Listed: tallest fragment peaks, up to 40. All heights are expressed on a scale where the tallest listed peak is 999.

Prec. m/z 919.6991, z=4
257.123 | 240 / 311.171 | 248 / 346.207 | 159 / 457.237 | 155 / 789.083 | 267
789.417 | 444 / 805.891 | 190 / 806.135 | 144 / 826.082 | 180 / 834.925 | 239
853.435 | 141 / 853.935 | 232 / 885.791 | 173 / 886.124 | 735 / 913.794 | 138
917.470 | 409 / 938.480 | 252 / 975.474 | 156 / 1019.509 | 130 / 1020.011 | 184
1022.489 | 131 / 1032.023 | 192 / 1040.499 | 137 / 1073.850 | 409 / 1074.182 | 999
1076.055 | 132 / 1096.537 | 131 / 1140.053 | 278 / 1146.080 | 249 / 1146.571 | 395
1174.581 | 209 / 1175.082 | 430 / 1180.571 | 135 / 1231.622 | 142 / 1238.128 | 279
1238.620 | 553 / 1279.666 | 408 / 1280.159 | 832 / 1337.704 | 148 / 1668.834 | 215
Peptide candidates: {"VTQQPGPSGDSFPVSLESGHPVSWTKEENYIFR": 0.60}
Assigned peaks: 1074.182 is y29+++ iso1 | 1073.850 is y29+++ | 1140.053 is y19++ | 311.171 is b3-H2O+ | 834.925 is y13++ | 1668.834 is y13+ | 975.474 is y16++ | 457.237 is b4+ | 1180.571 is y20-H2O++ | 1022.489 is y27+++ | 1096.537 is y18++

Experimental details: Species in the dataset: Homo sapiens and Mus musculus. Peptides were produced with trypsin as the protease. Analysis was carried out on Q Exactive.